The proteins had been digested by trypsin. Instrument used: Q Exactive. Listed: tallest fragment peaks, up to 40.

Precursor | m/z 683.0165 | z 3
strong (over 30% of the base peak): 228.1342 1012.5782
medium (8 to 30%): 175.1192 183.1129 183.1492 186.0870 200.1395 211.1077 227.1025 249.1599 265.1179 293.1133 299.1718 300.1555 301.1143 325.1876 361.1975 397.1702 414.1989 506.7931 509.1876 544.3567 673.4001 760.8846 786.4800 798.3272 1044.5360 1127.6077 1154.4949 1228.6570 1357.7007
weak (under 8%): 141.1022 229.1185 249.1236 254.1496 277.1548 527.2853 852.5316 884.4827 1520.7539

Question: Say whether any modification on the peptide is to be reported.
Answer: None to report.

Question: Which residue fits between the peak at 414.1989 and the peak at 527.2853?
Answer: The gap comes to 113.0864. The residue that fits is leucine or isoleucine (L/I), residue mass 113.0841.

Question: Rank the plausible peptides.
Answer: LNADIYETDPELEQIRK (99%)

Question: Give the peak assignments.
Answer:
1012.5782 → y8+
228.1342 → b2+
293.1133 → internal YE
506.7931 → y8++
1228.6570 → y10+
786.4800 → y6+
397.1702 → b4-NH3+
265.1179 → internal YE-CO
1127.6077 → y9+
211.1077 → b2-NH3+
544.3567 → y4+
673.4001 → y5+
186.0870 → internal NA
414.1989 → b4+
227.1025 → internal PE
1357.7007 → y11+
509.1876 → internal YETD
760.8846 → y12++
200.1395 → a2+
301.1143 → internal NAD
300.1555 → internal ADI
249.1599 → internal IY-CO
299.1718 → b3+
277.1548 → internal IY
527.2853 → b5+
1520.7539 → y12+
229.1185 → internal DI

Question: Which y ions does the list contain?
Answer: y4, y5, y6, y8, y9, y10, y11 and y12.

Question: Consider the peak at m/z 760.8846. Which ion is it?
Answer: The signal at m/z 760.8846 is annotated y12++: the last 12 residues (YETDPELEQIRK), charge 2+.

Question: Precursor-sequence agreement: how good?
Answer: Taking 683.0163 as the calculated m/z, the error equals +0.4 ppm.